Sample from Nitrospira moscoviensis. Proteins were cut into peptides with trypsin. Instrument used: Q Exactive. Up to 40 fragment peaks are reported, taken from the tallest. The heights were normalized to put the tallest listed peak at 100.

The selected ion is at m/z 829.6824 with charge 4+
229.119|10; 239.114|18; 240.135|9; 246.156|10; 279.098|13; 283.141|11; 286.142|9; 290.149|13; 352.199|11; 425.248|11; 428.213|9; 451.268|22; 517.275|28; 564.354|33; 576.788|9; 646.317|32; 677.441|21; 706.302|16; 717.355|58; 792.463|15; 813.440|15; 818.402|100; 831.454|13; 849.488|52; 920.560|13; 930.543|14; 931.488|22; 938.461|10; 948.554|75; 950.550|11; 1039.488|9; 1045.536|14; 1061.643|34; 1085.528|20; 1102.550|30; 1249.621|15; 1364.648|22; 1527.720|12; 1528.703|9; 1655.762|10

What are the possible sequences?
HTLVLIDGVIVNSPTTGAYDFGNLTAENIDR, very high, 99%

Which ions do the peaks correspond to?
int ID = 229.12, b2 = 239.11, int YD = 279.10, int IDG = 286.14, y2 = 290.15, b3 = 352.20, b8^2 = 425.25, int AENI = 428.21, b4 = 451.27, y4 = 517.28, b5 = 564.35, y5 = 646.32, b6 = 677.44, y6 = 717.36, b7 = 792.46, y7 = 818.40, b8 = 849.49, a9 = 920.56, b9-H2O = 930.54, y8 = 931.49, b9 = 948.55, y9 = 1045.54, b10 = 1061.64, y10-NH3 = 1085.53, y10 = 1102.55, y11 = 1249.62, y12 = 1364.65, y13 = 1527.72, y15 = 1655.76

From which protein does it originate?
Putative Vitamin B12 transporter BtuB (NITMOv2_1830, A0A0K2GBC1), residues 111 to 141.

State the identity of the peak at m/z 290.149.
m/z 290.149: y2, the last 2 residues (DR), charge 1+.

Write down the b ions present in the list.
b2, b3, b4, b5, b6, b7, b8, b9 and b10.